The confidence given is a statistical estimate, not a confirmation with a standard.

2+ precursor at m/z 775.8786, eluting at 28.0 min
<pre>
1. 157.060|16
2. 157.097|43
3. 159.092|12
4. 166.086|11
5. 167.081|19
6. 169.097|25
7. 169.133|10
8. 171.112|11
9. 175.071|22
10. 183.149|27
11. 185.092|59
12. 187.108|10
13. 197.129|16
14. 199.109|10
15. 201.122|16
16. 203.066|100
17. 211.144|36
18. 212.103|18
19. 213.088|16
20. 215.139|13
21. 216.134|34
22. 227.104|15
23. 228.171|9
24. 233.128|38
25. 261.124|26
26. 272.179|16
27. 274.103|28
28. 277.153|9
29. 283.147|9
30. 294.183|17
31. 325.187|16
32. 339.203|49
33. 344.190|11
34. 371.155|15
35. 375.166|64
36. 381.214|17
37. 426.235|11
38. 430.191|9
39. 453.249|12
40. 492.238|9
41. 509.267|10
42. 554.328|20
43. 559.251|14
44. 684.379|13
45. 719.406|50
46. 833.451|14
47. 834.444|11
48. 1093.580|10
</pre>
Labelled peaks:
y1: 166.09
a2: 175.07
b2: 203.07
b3: 274.10
y2-17: 277.15
y2: 294.18
int(NPL): 325.19
int(PLQ): 339.20
int(QSK): 344.19
b4: 371.16
int(PYN): 375.17
y3: 381.21
int(PLQS): 426.24
int(NPLQ): 453.25
y4: 509.27
int(PLQSK): 554.33
int(PSPYN): 559.25
y6: 719.41
y7: 833.45
Candidates:
#1 SDAPSPYNPLQSKF: 0.99
PTMs: none; Molecular formula: C70H103N17O23; Theoretical neutral mass: 1549.7413 Da; Explained intensity: 47%; Bonds covered: 9 of 13; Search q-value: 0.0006; From protein: Photosystem I reaction center subunit VI (11442004, B7FN63); Protein positions: 78-91; Neutral mass: 1549.743 Da; Order not shown by the fragments: S1-D2, S5-Y7, P9-L10

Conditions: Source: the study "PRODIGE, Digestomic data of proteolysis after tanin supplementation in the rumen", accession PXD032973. Sample organism: Medicago x varia. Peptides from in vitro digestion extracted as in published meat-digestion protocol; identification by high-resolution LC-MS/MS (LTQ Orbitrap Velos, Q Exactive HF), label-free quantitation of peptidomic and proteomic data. Take into account that no protease digestion was applied to these peptides.